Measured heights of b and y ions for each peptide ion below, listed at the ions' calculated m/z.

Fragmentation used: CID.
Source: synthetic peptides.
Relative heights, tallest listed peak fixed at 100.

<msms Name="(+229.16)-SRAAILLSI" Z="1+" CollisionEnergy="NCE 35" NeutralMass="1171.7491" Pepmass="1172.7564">
<peak_list>
  <pt mz="445.302" intensity="2" ann="y4"/>
  <pt mz="473.303" intensity="17" ann="b2"/>
  <pt mz="544.340" intensity="5" ann="b3"/>
  <pt mz="615.378" intensity="9" ann="b4"/>
  <pt mz="629.423" intensity="2" ann="y6"/>
  <pt mz="700.460" intensity="14" ann="y7"/>
  <pt mz="728.462" intensity="14" ann="b5"/>
  <pt mz="841.546" intensity="25" ann="b6"/>
  <pt mz="856.561" intensity="14" ann="y8"/>
  <pt mz="954.630" intensity="52" ann="b7"/>
  <pt mz="1041.662" intensity="100" ann="b8"/>
</peak_list>
</msms>

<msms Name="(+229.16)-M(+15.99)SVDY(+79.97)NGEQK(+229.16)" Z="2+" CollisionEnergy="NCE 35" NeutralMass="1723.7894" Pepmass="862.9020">
<peak_list>
  <pt mz="376.276" intensity="49" ann="y1"/>
  <pt mz="377.206" intensity="22" ann="b1"/>
  <pt mz="402.724" intensity="1" ann="y5^2"/>
  <pt mz="464.238" intensity="15" ann="b2"/>
  <pt mz="504.334" intensity="53" ann="y2"/>
  <pt mz="524.239" intensity="6" ann="y6^2"/>
  <pt mz="563.306" intensity="17" ann="b3"/>
  <pt mz="581.753" intensity="4" ann="y7^2"/>
  <pt mz="631.287" intensity="3" ann="y8^2"/>
  <pt mz="633.377" intensity="23" ann="y3"/>
  <pt mz="674.803" intensity="7" ann="y9^2"/>
  <pt mz="678.333" intensity="70" ann="b4"/>
  <pt mz="690.398" intensity="22" ann="y4"/>
  <pt mz="804.441" intensity="27" ann="y5"/>
  <pt mz="921.363" intensity="8" ann="b5"/>
  <pt mz="1035.406" intensity="12" ann="b6"/>
  <pt mz="1047.471" intensity="100" ann="y6"/>
  <pt mz="1092.427" intensity="7" ann="b7"/>
  <pt mz="1162.498" intensity="40" ann="y7"/>
  <pt mz="1221.470" intensity="31" ann="b8"/>
  <pt mz="1261.566" intensity="15" ann="y8"/>
  <pt mz="1348.598" intensity="38" ann="y9"/>
  <pt mz="1349.528" intensity="41" ann="b9"/>
</peak_list>
</msms>

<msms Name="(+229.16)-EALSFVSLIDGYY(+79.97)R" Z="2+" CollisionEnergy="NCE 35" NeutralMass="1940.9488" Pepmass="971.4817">
<peak_list>
  <pt mz="359.213" intensity="7" ann="b1"/>
  <pt mz="418.149" intensity="3" ann="y2"/>
  <pt mz="430.250" intensity="10" ann="b2"/>
  <pt mz="490.218" intensity="2" ann="y7^2"/>
  <pt mz="543.334" intensity="13" ann="b3"/>
  <pt mz="581.212" intensity="2" ann="y3"/>
  <pt mz="583.268" intensity="1" ann="y9^2"/>
  <pt mz="630.366" intensity="9" ann="b4"/>
  <pt mz="638.233" intensity="100" ann="y4"/>
  <pt mz="656.802" intensity="3" ann="y10^2"/>
  <pt mz="700.318" intensity="3" ann="y11^2"/>
  <pt mz="753.260" intensity="16" ann="y5"/>
  <pt mz="756.860" intensity="4" ann="y12^2"/>
  <pt mz="777.434" intensity="12" ann="b5"/>
  <pt mz="792.379" intensity="3" ann="y13^2"/>
  <pt mz="866.344" intensity="11" ann="y6"/>
  <pt mz="876.503" intensity="27" ann="b6"/>
  <pt mz="963.535" intensity="9" ann="b7"/>
  <pt mz="979.428" intensity="4" ann="y7"/>
  <pt mz="1066.460" intensity="16" ann="y8"/>
  <pt mz="1076.619" intensity="9" ann="b8"/>
  <pt mz="1165.529" intensity="9" ann="y9"/>
  <pt mz="1189.703" intensity="15" ann="b9"/>
  <pt mz="1304.730" intensity="59" ann="b10"/>
  <pt mz="1312.597" intensity="5" ann="y10"/>
  <pt mz="1361.751" intensity="2" ann="b11"/>
  <pt mz="1399.629" intensity="9" ann="y11"/>
  <pt mz="1512.713" intensity="4" ann="y12"/>
  <pt mz="1524.815" intensity="2" ann="b12"/>
  <pt mz="1583.750" intensity="4" ann="y13"/>
  <pt mz="1767.844" intensity="1" ann="b13"/>
</peak_list>
</msms>

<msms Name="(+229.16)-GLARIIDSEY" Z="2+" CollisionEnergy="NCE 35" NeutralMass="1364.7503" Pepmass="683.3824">
<peak_list>
  <pt mz="287.192" intensity="2" ann="b1"/>
  <pt mz="370.753" intensity="2" ann="b5^2"/>
  <pt mz="400.276" intensity="2" ann="b2"/>
  <pt mz="427.295" intensity="4" ann="b6^2"/>
  <pt mz="471.313" intensity="3" ann="b3"/>
  <pt mz="483.748" intensity="3" ann="y8^2"/>
  <pt mz="484.808" intensity="100" ann="b7^2"/>
  <pt mz="513.183" intensity="1" ann="y4"/>
  <pt mz="528.324" intensity="6" ann="b8^2"/>
  <pt mz="592.845" intensity="39" ann="b9^2"/>
  <pt mz="626.267" intensity="3" ann="y5"/>
  <pt mz="627.414" intensity="7" ann="b4"/>
  <pt mz="740.498" intensity="1" ann="b5"/>
  <pt mz="853.582" intensity="2" ann="b6"/>
  <pt mz="966.489" intensity="2" ann="y8"/>
  <pt mz="968.609" intensity="2" ann="b7"/>
  <pt mz="1055.641" intensity="1" ann="b8"/>
  <pt mz="1079.573" intensity="1" ann="y9"/>
  <pt mz="1184.684" intensity="1" ann="b9"/>
</peak_list>
</msms>

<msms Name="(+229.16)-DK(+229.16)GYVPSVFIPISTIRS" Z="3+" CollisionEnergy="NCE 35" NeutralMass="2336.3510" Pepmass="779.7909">
<peak_list>
  <pt mz="345.197" intensity="3" ann="b1"/>
  <pt mz="351.731" intensity="2" ann="b2^2"/>
  <pt mz="375.235" intensity="1" ann="y3"/>
  <pt mz="380.242" intensity="3" ann="b3^2"/>
  <pt mz="387.229" intensity="2" ann="y7^2"/>
  <pt mz="461.774" intensity="35" ann="b4^2"/>
  <pt mz="476.283" intensity="2" ann="y4"/>
  <pt mz="511.308" intensity="61" ann="b5^2"/>
  <pt mz="559.834" intensity="4" ann="b6^2"/>
  <pt mz="563.315" intensity="5" ann="y5"/>
  <pt mz="603.350" intensity="19" ann="b7^2"/>
  <pt mz="652.884" intensity="62" ann="b8^2"/>
  <pt mz="658.882" intensity="3" ann="y12^2"/>
  <pt mz="676.399" intensity="2" ann="y6"/>
  <pt mz="726.419" intensity="100" ann="b9^2"/>
  <pt mz="759.477" intensity="2" ann="b3"/>
  <pt mz="773.452" intensity="38" ann="y7"/>
  <pt mz="782.961" intensity="3" ann="b10^2"/>
  <pt mz="886.536" intensity="13" ann="y8"/>
  <pt mz="888.029" intensity="7" ann="b12^2"/>
  <pt mz="922.540" intensity="10" ann="b4"/>
  <pt mz="997.088" intensity="8" ann="y16^2"/>
  <pt mz="1021.608" intensity="27" ann="b5"/>
  <pt mz="1033.604" intensity="23" ann="y9"/>
  <pt mz="1132.672" intensity="4" ann="y10"/>
  <pt mz="1219.704" intensity="3" ann="y11"/>
  <pt mz="1304.761" intensity="1" ann="b8"/>
  <pt mz="1316.757" intensity="29" ann="y12"/>
  <pt mz="1415.826" intensity="1" ann="y13"/>
  <pt mz="1451.830" intensity="2" ann="b9"/>
  <pt mz="1564.914" intensity="3" ann="b10"/>
</peak_list>
</msms>

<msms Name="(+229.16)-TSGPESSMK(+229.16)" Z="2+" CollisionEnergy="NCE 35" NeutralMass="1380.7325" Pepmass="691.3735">
<peak_list>
  <pt mz="331.218" intensity="30" ann="b1"/>
  <pt mz="341.194" intensity="1" ann="y4^2"/>
  <pt mz="376.276" intensity="51" ann="y1"/>
  <pt mz="418.250" intensity="43" ann="b2"/>
  <pt mz="454.241" intensity="2" ann="y6^2"/>
  <pt mz="475.271" intensity="30" ann="b3"/>
  <pt mz="507.316" intensity="20" ann="y2"/>
  <pt mz="526.268" intensity="2" ann="y8^2"/>
  <pt mz="572.324" intensity="6" ann="b4"/>
  <pt mz="594.348" intensity="25" ann="y3"/>
  <pt mz="681.380" intensity="100" ann="y4"/>
  <pt mz="701.367" intensity="49" ann="b5"/>
  <pt mz="788.399" intensity="20" ann="b6"/>
  <pt mz="810.423" intensity="7" ann="y5"/>
  <pt mz="875.431" intensity="22" ann="b7"/>
  <pt mz="907.476" intensity="68" ann="y6"/>
  <pt mz="964.497" intensity="67" ann="y7"/>
  <pt mz="1006.471" intensity="20" ann="b8"/>
  <pt mz="1051.529" intensity="87" ann="y8"/>
</peak_list>
</msms>

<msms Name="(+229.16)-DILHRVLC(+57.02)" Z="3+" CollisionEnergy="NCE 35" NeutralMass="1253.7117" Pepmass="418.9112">
<peak_list>
  <pt mz="179.048" intensity="17" ann="y1"/>
  <pt mz="292.133" intensity="3" ann="y2"/>
  <pt mz="342.684" intensity="23" ann="y5^2"/>
  <pt mz="345.197" intensity="11" ann="b1"/>
  <pt mz="354.716" intensity="5" ann="b4^2"/>
  <pt mz="391.201" intensity="1" ann="y3"/>
  <pt mz="399.226" intensity="2" ann="y6^2"/>
  <pt mz="432.766" intensity="17" ann="b5^2"/>
  <pt mz="455.768" intensity="6" ann="y7^2"/>
  <pt mz="458.281" intensity="16" ann="b2"/>
  <pt mz="482.301" intensity="26" ann="b6^2"/>
  <pt mz="538.843" intensity="100" ann="b7^2"/>
  <pt mz="547.302" intensity="14" ann="y4"/>
  <pt mz="571.365" intensity="15" ann="b3"/>
  <pt mz="684.361" intensity="13" ann="y5"/>
</peak_list>
</msms>

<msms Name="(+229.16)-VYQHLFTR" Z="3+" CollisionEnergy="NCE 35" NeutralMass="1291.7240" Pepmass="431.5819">
<peak_list>
  <pt mz="175.119" intensity="4" ann="y1"/>
  <pt mz="268.663" intensity="2" ann="y4^2"/>
  <pt mz="276.167" intensity="5" ann="y2"/>
  <pt mz="329.239" intensity="4" ann="b1"/>
  <pt mz="337.193" intensity="24" ann="y5^2"/>
  <pt mz="379.213" intensity="100" ann="b4^2"/>
  <pt mz="401.222" intensity="4" ann="y6^2"/>
  <pt mz="423.235" intensity="88" ann="y3"/>
  <pt mz="435.755" intensity="3" ann="b5^2"/>
  <pt mz="482.754" intensity="3" ann="y7^2"/>
  <pt mz="492.302" intensity="13" ann="b2"/>
  <pt mz="509.290" intensity="12" ann="b6^2"/>
  <pt mz="536.319" intensity="69" ann="y4"/>
  <pt mz="559.813" intensity="1" ann="b7^2"/>
  <pt mz="620.361" intensity="68" ann="b3"/>
  <pt mz="673.378" intensity="14" ann="y5"/>
  <pt mz="757.419" intensity="8" ann="b4"/>
</peak_list>
</msms>

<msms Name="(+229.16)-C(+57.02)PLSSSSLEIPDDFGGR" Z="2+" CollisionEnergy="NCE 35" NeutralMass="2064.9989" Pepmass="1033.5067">
<peak_list>
  <pt mz="390.201" intensity="30" ann="b1"/>
  <pt mz="436.230" intensity="60" ann="y4"/>
  <pt mz="438.714" intensity="5" ann="y8^2"/>
  <pt mz="487.254" intensity="10" ann="b2"/>
  <pt mz="551.257" intensity="60" ann="y5"/>
  <pt mz="600.338" intensity="20" ann="b3"/>
  <pt mz="603.293" intensity="5" ann="y11^2"/>
  <pt mz="666.284" intensity="5" ann="y6"/>
  <pt mz="687.370" intensity="15" ann="b4"/>
  <pt mz="763.337" intensity="100" ann="y7"/>
  <pt mz="774.402" intensity="15" ann="b5"/>
  <pt mz="790.384" intensity="10" ann="y15^2"/>
  <pt mz="838.910" intensity="5" ann="y16^2"/>
  <pt mz="861.434" intensity="30" ann="b6"/>
  <pt mz="876.421" intensity="65" ann="y8"/>
  <pt mz="948.466" intensity="35" ann="b7"/>
  <pt mz="1005.464" intensity="90" ann="y9"/>
  <pt mz="1061.550" intensity="20" ann="b8"/>
  <pt mz="1118.548" intensity="15" ann="y10"/>
  <pt mz="1190.592" intensity="95" ann="b9"/>
  <pt mz="1205.580" intensity="20" ann="y11"/>
  <pt mz="1292.612" intensity="15" ann="y12"/>
  <pt mz="1303.677" intensity="80" ann="b10"/>
  <pt mz="1379.644" intensity="25" ann="y13"/>
  <pt mz="1466.676" intensity="30" ann="y14"/>
  <pt mz="1515.756" intensity="30" ann="b12"/>
  <pt mz="1630.783" intensity="35" ann="b13"/>
  <pt mz="1676.813" intensity="55" ann="y16"/>
  <pt mz="1891.895" intensity="10" ann="b16"/>
</peak_list>
</msms>

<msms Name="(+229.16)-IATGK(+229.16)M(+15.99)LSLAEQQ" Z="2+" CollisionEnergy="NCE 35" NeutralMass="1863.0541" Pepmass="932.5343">
<peak_list>
  <pt mz="343.254" intensity="11" ann="b1"/>
  <pt mz="414.291" intensity="6" ann="b2"/>
  <pt mz="515.339" intensity="6" ann="b3"/>
  <pt mz="595.373" intensity="11" ann="b7^2"/>
  <pt mz="638.889" intensity="17" ann="b8^2"/>
  <pt mz="695.431" intensity="22" ann="b9^2"/>
  <pt mz="730.949" intensity="33" ann="b10^2"/>
  <pt mz="788.415" intensity="6" ann="y7"/>
  <pt mz="795.470" intensity="56" ann="b11^2"/>
  <pt mz="859.500" intensity="100" ann="b12^2"/>
  <pt mz="1189.738" intensity="11" ann="b7"/>
  <pt mz="1276.770" intensity="6" ann="b8"/>
  <pt mz="1389.854" intensity="6" ann="b9"/>
  <pt mz="1460.891" intensity="6" ann="b10"/>
  <pt mz="1521.814" intensity="11" ann="y12"/>
  <pt mz="1589.934" intensity="6" ann="b11"/>
</peak_list>
</msms>

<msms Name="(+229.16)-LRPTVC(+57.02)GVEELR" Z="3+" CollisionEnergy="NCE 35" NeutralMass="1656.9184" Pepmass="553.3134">
<peak_list>
  <pt mz="175.119" intensity="5" ann="y1"/>
  <pt mz="273.648" intensity="1" ann="y4^2"/>
  <pt mz="288.203" intensity="32" ann="y2"/>
  <pt mz="343.254" intensity="1" ann="b1"/>
  <pt mz="398.766" intensity="2" ann="b5^2"/>
  <pt mz="417.246" intensity="4" ann="y3"/>
  <pt mz="431.708" intensity="3" ann="y7^2"/>
  <pt mz="478.781" intensity="6" ann="b6^2"/>
  <pt mz="481.242" intensity="1" ann="y8^2"/>
  <pt mz="499.355" intensity="4" ann="b2"/>
  <pt mz="507.292" intensity="5" ann="b7^2"/>
  <pt mz="531.766" intensity="18" ann="y9^2"/>
  <pt mz="546.288" intensity="13" ann="y4"/>
  <pt mz="556.826" intensity="3" ann="b8^2"/>
  <pt mz="580.292" intensity="1" ann="y10^2"/>
  <pt mz="621.347" intensity="16" ann="b9^2"/>
  <pt mz="645.357" intensity="3" ann="y5"/>
  <pt mz="658.343" intensity="3" ann="y11^2"/>
  <pt mz="685.869" intensity="100" ann="b10^2"/>
  <pt mz="697.456" intensity="1" ann="b4"/>
  <pt mz="702.378" intensity="4" ann="y6"/>
  <pt mz="742.411" intensity="12" ann="b11^2"/>
  <pt mz="862.409" intensity="3" ann="y7"/>
</peak_list>
</msms>